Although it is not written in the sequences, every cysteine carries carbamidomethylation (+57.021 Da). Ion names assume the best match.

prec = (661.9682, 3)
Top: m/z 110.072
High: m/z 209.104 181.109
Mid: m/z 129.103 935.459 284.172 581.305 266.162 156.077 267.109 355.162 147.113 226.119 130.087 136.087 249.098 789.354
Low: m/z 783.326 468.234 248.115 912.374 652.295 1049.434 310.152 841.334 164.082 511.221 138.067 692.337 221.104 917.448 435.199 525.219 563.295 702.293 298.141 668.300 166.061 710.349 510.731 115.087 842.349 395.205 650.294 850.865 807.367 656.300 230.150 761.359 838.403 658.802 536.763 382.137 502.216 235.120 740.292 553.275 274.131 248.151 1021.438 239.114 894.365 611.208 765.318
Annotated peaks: y1 +K (147.113) | y2 +H (284.172) | y5 +PAE (581.305) | y6 +E (710.349) | y7 +Q (838.403) | y8 +P (935.459) | y8++ (468.234) | y9++ +H (536.763) | y11++ +N[Deamidated]E (658.802) | b2 +HA (209.104) | b3 +T (310.152) | b5 +KD (553.275) | b6 +D (668.300) | b7 +N[Deamidated] (783.326) | b8 +E (912.374) | b9 +H (1049.434) | b9++ (525.219) | b12++ +PQE (702.293) | b15++ +PAE (850.865) | y1-H2O (129.103) | y1-NH3 (130.087) | y2-H2O (266.162) | y3-H2O (395.205) | y5-H2O (563.295) | y6-H2O (692.337) | y8-H2O (917.448) | b6-H2O (650.294) | b7-H2O (765.318) | b8-H2O (894.365) | b15-NH3++ (842.349) | a2 (181.109) | a9 (1021.438) | internal PQ (226.119) | internal TK (230.150) | internal HP (235.120) | internal EH-CO (239.114) | internal EH-H2O (249.098) | internal EH (267.109) | internal EPA (298.141) | internal PQE (355.162) | internal N[Deamidated]EH (382.137) | internal PAEH (435.199) | internal PQEPAE (652.295) | H immonium (110.072)
Call: HATKDDN[Deamidated]EHPQEPAEHK
Match confidence: 0.99
Modifications: deamidation on N7 | Formula: C82H122N26O32 | Theoretical neutral mass: 1982.8718 Da | Bond coverage: 12 of 16 | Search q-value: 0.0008 | Precursor neutral mass: 1982.883 Da | Order not shown by the fragments: H1-A2, K4-D5, P13-E15

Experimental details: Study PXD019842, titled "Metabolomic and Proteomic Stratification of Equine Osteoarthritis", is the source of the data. In terms of species, the sample is from Equus caballus. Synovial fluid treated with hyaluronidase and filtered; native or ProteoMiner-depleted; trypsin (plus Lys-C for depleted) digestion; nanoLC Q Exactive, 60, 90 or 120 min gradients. The proteins underwent trypsin digestion. Mass spectrometer used: Q Exactive.